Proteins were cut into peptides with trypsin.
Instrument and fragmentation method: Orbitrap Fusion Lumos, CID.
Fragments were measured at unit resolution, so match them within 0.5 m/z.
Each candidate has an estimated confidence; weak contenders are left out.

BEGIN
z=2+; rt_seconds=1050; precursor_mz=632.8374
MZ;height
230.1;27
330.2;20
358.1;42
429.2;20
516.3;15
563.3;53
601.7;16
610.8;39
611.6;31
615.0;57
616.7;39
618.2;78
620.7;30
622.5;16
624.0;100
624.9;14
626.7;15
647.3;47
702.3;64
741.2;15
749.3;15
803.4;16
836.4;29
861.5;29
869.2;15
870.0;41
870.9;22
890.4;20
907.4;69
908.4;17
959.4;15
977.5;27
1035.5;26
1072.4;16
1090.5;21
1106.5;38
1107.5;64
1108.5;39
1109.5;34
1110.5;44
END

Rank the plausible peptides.
[TMT6plex]-QASGETSSLR - 0.99

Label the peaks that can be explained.
330.2: a_1
358.1: b_1
429.2: b_2
516.3: b_3
563.3: y_5
624.0: p-H2O 2+
702.3: b_5
749.3: y_7
803.4: b_6
836.4: y_8
890.4: b_7
907.4: y_9
908.4: y_9 isotope
959.4: b_8-H2O
977.5: b_8
1072.4: b_9-H2O
1090.5: b_9

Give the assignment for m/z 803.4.
The m/z 803.4 peak is b_6, meaning the first 6 residues (QASGET), charge 1+.

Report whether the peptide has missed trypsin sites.
No missed sites.

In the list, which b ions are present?
b1, b2, b3, b5, b6, b7, b8 and b9.